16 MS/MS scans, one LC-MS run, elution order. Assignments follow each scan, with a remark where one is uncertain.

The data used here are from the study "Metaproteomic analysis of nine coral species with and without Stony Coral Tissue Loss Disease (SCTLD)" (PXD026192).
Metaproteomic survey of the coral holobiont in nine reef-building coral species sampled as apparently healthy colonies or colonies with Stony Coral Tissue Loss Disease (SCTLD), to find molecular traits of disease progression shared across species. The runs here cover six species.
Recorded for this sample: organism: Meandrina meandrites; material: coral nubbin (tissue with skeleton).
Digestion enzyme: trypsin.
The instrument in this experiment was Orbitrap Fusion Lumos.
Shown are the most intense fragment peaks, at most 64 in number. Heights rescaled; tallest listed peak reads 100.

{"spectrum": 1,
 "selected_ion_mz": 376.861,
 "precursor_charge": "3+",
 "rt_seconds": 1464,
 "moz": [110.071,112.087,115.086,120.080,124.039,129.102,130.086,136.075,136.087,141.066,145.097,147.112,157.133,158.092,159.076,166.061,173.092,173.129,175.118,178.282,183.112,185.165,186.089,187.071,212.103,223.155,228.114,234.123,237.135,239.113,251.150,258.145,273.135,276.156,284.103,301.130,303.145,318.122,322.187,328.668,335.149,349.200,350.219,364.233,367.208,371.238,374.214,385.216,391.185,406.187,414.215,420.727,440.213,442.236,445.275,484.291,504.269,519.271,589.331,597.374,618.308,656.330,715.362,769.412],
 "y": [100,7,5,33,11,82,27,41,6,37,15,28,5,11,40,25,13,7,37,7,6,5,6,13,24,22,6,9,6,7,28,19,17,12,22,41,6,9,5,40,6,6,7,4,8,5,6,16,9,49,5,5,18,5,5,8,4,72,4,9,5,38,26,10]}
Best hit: GETALHIAC(cam)R at M+1
Reliability: 99%
Other contenders: none close
Fragment matches: 110.071 (immonium H) | 112.087 (immonium R-17) | 158.092 (y1-17) | 159.076 (a2) | 175.118 (y1) | 187.071 (b2) | 318.122 (y2-17) | 322.187 (ALH internal) | 328.668 (y5^2) | 335.149 (y2) | 364.233 (LHI internal) | 406.187 (y3) | 420.727 (y7^2) | 519.271 (y4) | 656.330 (y5) | 769.412 (y6)

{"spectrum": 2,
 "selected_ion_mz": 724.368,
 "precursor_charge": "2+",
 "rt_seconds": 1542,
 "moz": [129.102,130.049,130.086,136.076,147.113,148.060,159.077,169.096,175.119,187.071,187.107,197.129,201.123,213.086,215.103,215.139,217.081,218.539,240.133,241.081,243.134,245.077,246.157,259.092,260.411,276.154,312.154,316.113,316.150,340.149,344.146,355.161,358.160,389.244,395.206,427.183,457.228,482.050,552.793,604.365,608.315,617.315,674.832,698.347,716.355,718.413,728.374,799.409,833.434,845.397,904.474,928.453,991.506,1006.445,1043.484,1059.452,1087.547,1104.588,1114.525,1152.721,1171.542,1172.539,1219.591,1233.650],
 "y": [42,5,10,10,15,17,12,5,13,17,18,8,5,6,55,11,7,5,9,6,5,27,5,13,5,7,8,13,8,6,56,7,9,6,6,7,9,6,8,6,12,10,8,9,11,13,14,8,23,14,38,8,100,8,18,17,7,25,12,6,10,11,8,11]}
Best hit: VDELSAN(deam)NSKLEK
Reliability: 95%
Other contenders: none close
Fragment matches: 129.102 (y1-18) | 130.086 (y1-17) | 147.113 (y1) | 159.077 (SA internal) | 187.071 (AN(deam) internal) | 187.107 (a2) | 201.123 (LS internal) | 215.103 (b2) | 215.139 (EL-28 internal) | 217.081 (DE-28 internal) | 243.134 (EL internal) | 245.077 (DE internal) | 276.154 (y2) | 316.150 (a3) | 340.149 (DEL-18 internal) | 344.146 (b3) | 358.160 (DEL internal) | 389.244 (y3) | 457.228 (b4) | 552.793 (y10^2) | 604.365 (y5) | 608.315 (y11-18^2) | 617.315 (y11^2) | 674.832 (y12^2) | 718.413 (y6) | 833.434 (y7) | 904.474 (y8) | 991.506 (y9) | 1104.588 (y10)

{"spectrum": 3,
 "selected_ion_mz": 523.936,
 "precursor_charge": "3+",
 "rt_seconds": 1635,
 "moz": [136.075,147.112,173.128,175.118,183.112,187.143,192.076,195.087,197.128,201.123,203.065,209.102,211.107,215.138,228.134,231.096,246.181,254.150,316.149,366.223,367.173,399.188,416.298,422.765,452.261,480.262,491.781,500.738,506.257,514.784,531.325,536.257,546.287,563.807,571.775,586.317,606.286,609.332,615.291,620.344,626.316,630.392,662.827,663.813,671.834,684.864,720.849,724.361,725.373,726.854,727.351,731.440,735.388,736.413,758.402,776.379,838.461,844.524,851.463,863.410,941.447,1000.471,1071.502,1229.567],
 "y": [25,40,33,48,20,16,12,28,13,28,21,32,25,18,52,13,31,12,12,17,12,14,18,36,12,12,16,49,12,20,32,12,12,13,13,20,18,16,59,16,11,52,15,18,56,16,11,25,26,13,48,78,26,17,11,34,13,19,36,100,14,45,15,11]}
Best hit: no confident match

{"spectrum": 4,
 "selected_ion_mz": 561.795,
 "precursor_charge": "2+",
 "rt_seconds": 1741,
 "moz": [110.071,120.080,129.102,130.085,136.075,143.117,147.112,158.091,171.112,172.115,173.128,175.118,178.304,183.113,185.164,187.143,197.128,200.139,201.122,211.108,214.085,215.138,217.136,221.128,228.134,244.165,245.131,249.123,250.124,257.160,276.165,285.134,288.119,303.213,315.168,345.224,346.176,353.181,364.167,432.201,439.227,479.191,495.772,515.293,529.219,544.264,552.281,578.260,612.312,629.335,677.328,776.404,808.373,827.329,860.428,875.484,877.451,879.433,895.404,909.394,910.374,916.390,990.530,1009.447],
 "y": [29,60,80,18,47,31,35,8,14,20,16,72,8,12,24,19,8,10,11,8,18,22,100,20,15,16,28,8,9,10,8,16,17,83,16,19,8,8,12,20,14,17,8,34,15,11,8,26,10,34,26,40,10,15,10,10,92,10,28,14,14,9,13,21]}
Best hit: MLTFNPDKR at M+1
Reliability: 99%
Other contenders: none close
Fragment matches: 120.080 (immonium F) | 158.091 (y1-17) | 175.118 (y1) | 187.143 (LT-28 internal) | 197.128 (LT-18 internal) | 215.138 (LT internal) | 217.136 (a2) | 221.128 (TF-28 internal) | 245.131 (b2) | 249.123 (TF internal) | 303.213 (y2) | 315.168 (y5^2) | 346.176 (b3) | 439.227 (y7^2) | 495.772 (y8^2) | 515.293 (y4) | 552.281 (prec-18^2) | 612.312 (y5-17) | 629.335 (y5) | 776.404 (y6) | 860.428 (y7-17) | 877.451 (y7) | 990.530 (y8)

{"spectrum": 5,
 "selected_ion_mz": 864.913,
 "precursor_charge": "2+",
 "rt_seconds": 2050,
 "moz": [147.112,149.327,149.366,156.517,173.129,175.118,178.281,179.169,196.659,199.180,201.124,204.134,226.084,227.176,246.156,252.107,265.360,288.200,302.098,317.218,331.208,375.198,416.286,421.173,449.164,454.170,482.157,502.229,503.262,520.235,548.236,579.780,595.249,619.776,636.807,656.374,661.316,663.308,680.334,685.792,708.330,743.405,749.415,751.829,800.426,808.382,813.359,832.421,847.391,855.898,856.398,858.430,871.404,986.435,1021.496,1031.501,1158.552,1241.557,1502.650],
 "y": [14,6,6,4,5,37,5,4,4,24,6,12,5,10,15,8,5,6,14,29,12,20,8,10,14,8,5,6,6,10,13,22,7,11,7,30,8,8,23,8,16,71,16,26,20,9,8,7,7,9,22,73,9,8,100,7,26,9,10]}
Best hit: LIDN(deam)NHYDSPAIAER
Reliability: 75%
Other contenders: LIDNN(deam)HYDSPAIAER - 20%
The site of the modification is ambiguous.
Fragment matches for the first candidate: 175.118 (y1) | 199.180 (a2) | 227.176 (b2) | 252.107 (NH internal) | 375.198 (y3) | 579.780 (y10^2) | 636.807 (y11^2) | 656.374 (y6) | 680.334 (a6) | 708.330 (b6) | 743.405 (y7) | 751.829 (y13^2) | 855.898 (prec-18^2) | 856.398 (prec-17^2) | 858.430 (y8) | 871.404 (b7) | 1021.496 (y9) | 1158.552 (y10) | 1241.557 (b11) | 1502.650 (y13)

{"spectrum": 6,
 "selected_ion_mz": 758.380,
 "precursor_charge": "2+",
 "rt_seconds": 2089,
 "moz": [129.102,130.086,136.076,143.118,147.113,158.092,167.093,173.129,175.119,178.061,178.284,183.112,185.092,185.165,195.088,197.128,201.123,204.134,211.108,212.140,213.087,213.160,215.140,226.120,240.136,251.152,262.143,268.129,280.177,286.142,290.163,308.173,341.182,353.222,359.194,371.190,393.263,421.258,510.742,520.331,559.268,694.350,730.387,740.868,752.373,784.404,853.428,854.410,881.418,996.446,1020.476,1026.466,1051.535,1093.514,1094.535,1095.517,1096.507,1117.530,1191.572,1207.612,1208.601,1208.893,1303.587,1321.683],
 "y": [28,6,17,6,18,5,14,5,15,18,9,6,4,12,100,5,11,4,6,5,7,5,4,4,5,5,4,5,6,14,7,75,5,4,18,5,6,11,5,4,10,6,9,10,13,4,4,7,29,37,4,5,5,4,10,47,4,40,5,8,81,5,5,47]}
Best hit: GHIIVDEFQNTSR
Reliability: 99%
Other contenders: none close
Fragment matches: 158.092 (y1-17) | 167.093 (a2) | 175.119 (y1) | 185.165 (IV-28 internal) | 195.088 (b2) | 213.160 (IV internal) | 251.152 (HI internal) | 280.177 (a3) | 290.163 (b3-18) | 308.173 (b3) | 393.263 (a4) | 421.258 (b4) | 520.331 (b5) | 752.373 (y6) | 881.418 (y7) | 996.446 (y8) | 1095.517 (y9) | 1191.572 (y10-17) | 1208.601 (y10) | 1321.683 (y11)

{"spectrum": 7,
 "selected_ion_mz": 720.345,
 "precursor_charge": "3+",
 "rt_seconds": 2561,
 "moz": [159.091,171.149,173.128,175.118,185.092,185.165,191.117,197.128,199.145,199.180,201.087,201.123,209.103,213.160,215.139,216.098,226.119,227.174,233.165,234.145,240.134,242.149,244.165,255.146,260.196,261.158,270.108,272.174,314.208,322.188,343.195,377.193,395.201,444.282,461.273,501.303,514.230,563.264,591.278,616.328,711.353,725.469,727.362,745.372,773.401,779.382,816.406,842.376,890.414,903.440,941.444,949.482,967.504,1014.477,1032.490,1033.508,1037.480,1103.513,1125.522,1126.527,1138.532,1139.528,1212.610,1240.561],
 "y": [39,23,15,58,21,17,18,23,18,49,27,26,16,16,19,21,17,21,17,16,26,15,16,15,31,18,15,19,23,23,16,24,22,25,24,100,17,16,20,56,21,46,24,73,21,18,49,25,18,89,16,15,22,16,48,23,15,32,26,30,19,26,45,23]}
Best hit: EKHPWTEFAESADDGPTIK at M+1
Reliability: 90%
Other contenders: none close
Fragment matches: 159.091 (immonium W) | 240.134 (b2-18) | 260.196 (y2) | 270.108 (DGP internal) | 377.193 (b3-18) | 395.201 (b3) | 514.230 (PWTE internal) | 727.362 (y7-18) | 745.372 (y7) | 779.382 (b6) | 816.406 (y8) | 890.414 (b7-18) | 903.440 (y9) | 1014.477 (y10-18) | 1032.490 (y10) | 1037.480 (b8-18) | 1103.513 (y11) | 1126.527 (b9)

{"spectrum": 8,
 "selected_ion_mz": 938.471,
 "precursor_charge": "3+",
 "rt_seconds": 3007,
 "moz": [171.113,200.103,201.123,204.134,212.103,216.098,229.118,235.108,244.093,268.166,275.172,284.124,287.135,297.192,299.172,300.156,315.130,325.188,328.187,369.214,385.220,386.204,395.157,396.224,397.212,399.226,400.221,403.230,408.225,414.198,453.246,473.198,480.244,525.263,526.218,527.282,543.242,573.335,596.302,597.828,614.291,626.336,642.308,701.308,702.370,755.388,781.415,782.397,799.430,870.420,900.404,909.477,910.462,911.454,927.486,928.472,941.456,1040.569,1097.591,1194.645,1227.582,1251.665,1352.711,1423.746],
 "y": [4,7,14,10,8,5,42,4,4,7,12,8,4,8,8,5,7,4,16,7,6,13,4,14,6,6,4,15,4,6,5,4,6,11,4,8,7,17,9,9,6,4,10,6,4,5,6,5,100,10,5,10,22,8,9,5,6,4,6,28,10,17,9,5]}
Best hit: none found

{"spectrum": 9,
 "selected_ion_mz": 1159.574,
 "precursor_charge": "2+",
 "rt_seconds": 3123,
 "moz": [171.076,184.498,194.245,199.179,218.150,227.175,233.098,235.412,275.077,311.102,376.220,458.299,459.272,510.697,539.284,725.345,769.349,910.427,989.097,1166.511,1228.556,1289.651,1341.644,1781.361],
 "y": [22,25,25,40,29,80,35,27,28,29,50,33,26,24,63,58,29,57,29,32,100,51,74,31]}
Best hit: IIMTSSTSGVLGNFGQAN(deam)YSAAK
Reliability: 90%
Other contenders: none close
Fragment matches: 199.179 (a2) | 218.150 (y2) | 227.175 (b2) | 376.220 (y4) | 459.272 (b4) | 539.284 (y5) | 725.345 (y7) | 910.427 (y9) | 1228.556 (y12) | 1341.644 (y13)

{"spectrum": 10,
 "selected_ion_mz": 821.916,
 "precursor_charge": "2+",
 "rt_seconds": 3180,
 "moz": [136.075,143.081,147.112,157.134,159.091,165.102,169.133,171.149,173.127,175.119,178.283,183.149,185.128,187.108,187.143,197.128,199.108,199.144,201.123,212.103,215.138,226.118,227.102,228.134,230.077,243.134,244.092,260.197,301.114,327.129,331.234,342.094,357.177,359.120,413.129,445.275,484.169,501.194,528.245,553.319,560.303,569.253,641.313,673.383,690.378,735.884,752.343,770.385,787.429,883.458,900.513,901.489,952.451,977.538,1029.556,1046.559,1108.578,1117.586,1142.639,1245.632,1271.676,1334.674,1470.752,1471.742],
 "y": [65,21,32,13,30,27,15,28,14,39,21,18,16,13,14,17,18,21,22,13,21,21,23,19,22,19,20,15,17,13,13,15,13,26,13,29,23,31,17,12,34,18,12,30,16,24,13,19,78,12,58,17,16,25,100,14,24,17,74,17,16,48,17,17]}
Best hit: ATPQQAQEVHHQLR
Reliability: 80%
Other contenders: none close
Fragment matches: 175.119 (y1) | 553.319 (y4) | 690.378 (y5) | 735.884 (y12^2) | 1117.586 (y9) | 1245.632 (y10) | 1470.752 (y12)

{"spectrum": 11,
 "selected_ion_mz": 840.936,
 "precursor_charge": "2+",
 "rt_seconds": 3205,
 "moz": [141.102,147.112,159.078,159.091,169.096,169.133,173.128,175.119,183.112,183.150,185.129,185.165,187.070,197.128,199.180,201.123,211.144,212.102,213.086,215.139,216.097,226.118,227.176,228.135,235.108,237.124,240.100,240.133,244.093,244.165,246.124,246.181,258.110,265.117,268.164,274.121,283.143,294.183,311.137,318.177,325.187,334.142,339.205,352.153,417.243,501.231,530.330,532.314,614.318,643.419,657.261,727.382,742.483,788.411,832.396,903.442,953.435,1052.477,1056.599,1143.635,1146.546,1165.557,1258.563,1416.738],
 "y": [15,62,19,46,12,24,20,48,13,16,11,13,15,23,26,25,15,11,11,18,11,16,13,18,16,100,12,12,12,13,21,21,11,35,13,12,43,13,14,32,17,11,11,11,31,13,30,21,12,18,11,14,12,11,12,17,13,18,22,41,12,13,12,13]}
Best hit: TYSWSN(deam)AQVILVGNK
Reliability: 90%
Other contenders: TYSWSNAQ(deam)VILVGNK - 10%
The site of the modification is ambiguous.
Fragment matches for the first candidate: 147.112 (y1) | 159.091 (immonium W) | 237.124 (a2) | 265.117 (b2) | 318.177 (y3) | 334.142 (b3-18) | 352.153 (b3) | 417.243 (y4) | 530.330 (y5) | 643.419 (y6) | 742.483 (y7) | 1056.599 (y10) | 1143.635 (y11) | 1416.738 (y13)

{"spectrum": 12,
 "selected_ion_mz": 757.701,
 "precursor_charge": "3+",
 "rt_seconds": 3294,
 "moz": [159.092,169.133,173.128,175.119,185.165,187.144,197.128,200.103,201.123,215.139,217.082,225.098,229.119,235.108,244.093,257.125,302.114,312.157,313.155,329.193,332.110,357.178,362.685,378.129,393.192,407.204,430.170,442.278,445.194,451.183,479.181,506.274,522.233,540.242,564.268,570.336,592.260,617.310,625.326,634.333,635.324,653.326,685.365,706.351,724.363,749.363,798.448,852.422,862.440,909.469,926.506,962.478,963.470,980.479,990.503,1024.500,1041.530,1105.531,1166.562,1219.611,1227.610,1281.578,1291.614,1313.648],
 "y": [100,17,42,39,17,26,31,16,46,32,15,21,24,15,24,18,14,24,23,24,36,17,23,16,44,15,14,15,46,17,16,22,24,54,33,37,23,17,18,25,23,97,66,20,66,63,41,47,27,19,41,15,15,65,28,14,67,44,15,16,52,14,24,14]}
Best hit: HSTVDLAQQWDQLDQLAM(ox)R
Reliability: 99%
Other contenders: none close
Fragment matches: 159.092 (immonium W) | 173.128 (TV-28 internal) | 175.119 (y1) | 200.103 (AQ internal) | 201.123 (TV internal) | 225.098 (b2) | 229.119 (DL internal) | 244.093 (DQ internal) | 257.125 (QQ internal) | 302.114 (WD internal) | 329.193 (y3-64) | 357.178 (DQL internal) | 362.685 (b7^2) | 393.192 (y3) | 407.204 (b4-18) | 430.170 (QWD internal) | 442.278 (y4-64) | 506.274 (y4) | 522.233 (b5-18) | 540.242 (b5) | 570.336 (y5-64) | 617.310 (y5-17) | 625.326 (a6) | 634.333 (y5) | 653.326 (b6) | 685.365 (y6-64) | 706.351 (b7-18) | 724.363 (b7) | 749.363 (y6) | 798.448 (y7-64) | 852.422 (b8) | 862.440 (y7) | 926.506 (y8-64) | 962.478 (b9-18) | 980.479 (b9) | 990.503 (y8) | 1041.530 (y9-64) | 1105.531 (y9) | 1166.562 (b10) | 1227.610 (y10-64) | 1281.578 (b11) | 1291.614 (y10)

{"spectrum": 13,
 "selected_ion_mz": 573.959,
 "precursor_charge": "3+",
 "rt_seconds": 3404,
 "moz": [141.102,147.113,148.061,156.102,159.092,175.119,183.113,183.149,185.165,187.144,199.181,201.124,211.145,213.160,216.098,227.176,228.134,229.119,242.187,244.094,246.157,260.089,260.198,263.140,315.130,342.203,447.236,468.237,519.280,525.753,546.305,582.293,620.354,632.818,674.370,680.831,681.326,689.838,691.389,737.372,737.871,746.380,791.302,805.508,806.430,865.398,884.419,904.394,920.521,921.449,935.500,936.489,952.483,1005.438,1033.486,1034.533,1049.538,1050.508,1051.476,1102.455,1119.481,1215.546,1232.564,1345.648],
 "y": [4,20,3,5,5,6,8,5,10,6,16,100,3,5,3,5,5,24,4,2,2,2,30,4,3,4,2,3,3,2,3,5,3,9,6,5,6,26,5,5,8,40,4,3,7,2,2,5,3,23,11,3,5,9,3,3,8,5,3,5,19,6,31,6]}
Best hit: unidentified

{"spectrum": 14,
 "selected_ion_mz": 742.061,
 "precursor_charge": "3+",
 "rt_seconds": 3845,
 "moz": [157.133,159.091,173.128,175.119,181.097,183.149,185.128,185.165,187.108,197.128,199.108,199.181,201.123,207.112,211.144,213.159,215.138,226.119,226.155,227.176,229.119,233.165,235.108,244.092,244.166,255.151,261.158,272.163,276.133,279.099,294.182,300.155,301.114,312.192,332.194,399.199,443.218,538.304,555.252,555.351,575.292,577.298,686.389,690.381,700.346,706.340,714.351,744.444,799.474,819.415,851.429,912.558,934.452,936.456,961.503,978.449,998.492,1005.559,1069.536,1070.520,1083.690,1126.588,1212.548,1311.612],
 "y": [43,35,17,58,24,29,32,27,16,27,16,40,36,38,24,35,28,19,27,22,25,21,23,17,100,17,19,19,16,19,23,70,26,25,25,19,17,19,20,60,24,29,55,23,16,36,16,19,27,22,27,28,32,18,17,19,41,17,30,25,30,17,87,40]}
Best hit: AYDKVLEDYDVLLMPTIPK at M+1
Reliability: 99%
Other contenders: none close
Fragment matches: 207.112 (a2) | 226.155 (y2-18) | 235.108 (b2) | 244.166 (y2) | 294.182 (PTI-18 internal) | 312.192 (PTI internal) | 555.351 (y5) | 577.298 (b5) | 686.389 (y6) | 690.381 (b6) | 799.474 (y7) | 912.558 (y8) | 934.452 (b8) | 1212.548 (b10) | 1311.612 (b11)

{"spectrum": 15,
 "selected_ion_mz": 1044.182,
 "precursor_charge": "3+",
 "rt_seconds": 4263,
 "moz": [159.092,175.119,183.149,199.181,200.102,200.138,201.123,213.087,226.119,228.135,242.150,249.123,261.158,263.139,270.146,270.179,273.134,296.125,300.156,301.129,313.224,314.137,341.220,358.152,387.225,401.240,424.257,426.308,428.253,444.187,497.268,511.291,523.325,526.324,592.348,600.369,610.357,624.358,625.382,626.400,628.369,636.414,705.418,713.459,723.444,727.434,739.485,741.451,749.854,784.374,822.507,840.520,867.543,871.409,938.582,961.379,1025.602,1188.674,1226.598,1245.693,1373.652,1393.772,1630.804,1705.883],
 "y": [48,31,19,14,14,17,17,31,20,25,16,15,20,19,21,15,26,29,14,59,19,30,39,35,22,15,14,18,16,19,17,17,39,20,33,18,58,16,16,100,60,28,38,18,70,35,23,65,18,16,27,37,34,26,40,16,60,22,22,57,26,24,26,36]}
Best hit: EFGKVC(cam)Q(deam)EFWLPDTFGYSAQLPQIIR
Reliability: 65%
Other contenders: EFGKVC(cam)QEFWLPDTFGYSAQLPQIIR at M+1 - 25%
A deamidated peptide is hard to tell from a heavier isotope of the unmodified one.
Fragment matches for the first candidate: 159.092 (immonium W) | 175.119 (y1) | 249.123 (a2) | 296.125 (PDT-18 internal) | 314.137 (PDT internal) | 626.400 (y5) | 739.485 (y6) | 867.543 (y7) | 938.582 (y8) | 1025.602 (y9) | 1188.674 (y10) | 1245.693 (y11) | 1705.883 (y15)

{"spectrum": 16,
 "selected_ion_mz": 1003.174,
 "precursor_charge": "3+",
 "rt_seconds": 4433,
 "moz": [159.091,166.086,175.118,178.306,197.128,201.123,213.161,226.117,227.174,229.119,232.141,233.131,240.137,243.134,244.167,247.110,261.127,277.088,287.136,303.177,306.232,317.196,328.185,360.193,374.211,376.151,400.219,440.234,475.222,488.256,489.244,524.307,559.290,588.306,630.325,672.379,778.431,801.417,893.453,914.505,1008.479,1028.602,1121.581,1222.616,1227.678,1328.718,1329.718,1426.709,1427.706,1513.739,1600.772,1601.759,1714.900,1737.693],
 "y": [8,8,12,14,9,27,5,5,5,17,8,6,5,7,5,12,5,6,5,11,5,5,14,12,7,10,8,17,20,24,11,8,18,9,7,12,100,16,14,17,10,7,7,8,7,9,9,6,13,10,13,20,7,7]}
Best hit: not identified